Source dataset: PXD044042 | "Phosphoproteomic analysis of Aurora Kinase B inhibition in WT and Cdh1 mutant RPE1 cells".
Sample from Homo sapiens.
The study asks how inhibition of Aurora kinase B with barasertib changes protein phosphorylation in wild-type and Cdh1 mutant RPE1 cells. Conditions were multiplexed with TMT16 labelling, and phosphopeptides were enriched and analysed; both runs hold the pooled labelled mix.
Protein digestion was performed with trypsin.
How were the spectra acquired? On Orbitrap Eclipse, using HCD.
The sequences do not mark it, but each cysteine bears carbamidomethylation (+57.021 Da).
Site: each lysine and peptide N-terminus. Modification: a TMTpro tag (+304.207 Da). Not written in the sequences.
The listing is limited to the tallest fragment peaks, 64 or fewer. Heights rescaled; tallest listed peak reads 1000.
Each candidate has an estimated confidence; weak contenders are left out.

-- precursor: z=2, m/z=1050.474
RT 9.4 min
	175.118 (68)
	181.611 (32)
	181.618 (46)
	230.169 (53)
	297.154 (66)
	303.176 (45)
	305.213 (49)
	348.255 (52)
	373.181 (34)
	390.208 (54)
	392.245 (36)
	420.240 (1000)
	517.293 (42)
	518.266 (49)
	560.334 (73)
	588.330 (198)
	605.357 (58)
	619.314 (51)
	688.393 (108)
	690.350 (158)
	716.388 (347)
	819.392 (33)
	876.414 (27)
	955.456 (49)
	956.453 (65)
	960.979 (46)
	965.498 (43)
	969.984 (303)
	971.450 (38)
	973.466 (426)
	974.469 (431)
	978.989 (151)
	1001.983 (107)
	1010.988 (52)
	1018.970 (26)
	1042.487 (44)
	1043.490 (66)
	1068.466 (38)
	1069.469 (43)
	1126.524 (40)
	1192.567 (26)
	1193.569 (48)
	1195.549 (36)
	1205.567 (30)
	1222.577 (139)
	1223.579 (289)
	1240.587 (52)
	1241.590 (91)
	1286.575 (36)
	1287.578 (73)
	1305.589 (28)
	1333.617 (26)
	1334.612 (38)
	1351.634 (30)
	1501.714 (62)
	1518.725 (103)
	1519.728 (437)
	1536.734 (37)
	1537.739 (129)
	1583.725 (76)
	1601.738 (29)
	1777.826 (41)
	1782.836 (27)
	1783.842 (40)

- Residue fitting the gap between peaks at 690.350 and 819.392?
  The peaks are 129.042 apart, matching glutamate (E) with residue mass 129.043.

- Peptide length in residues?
  17 residues long.

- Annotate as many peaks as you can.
  175.118 = y1, 303.176 = y3, 390.208 = y4, 518.266 = y5, 619.314 = y6, 690.350 = y7, 819.392 = y8, 876.414 = y9, 973.466 = y10, 420.240 = b1, 517.293 = b2, 588.330 = b3, 716.388 = b4, 373.181 = y4-NH3, 955.456 = y10-H2O, 1042.487 = y11-H3PO4, 1286.575 = y13-H3PO4, 392.245 = a1, 560.334 = a3, 688.393 = a4, 297.154 = int PAQ, 305.213 = intact tag, 974.469 = y10 M+1

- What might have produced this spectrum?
  DPAQPM[Oxidation]S[Phospho]PGEATQSGAR [99%]